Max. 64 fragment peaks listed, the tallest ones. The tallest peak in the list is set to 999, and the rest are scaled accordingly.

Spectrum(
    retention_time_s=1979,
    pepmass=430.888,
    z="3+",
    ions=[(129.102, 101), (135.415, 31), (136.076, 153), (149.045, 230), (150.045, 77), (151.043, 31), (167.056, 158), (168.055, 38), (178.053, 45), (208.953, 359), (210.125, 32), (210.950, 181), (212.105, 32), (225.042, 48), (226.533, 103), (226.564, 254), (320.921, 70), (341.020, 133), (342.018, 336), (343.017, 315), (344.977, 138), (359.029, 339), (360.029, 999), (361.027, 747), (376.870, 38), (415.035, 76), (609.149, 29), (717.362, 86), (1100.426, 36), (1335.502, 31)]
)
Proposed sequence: no peptide assigned
Neutral mass: 1289.642 Da

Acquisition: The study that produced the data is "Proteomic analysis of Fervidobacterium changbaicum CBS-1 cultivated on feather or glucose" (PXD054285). Sampled organism(s): Fervidobacterium changbaicum. Experimental condition: strain: CBS-1; genome: CP026721. Digestion was done with trypsin. Tandem mass spectra were obtained on Orbitrap Exploris 480.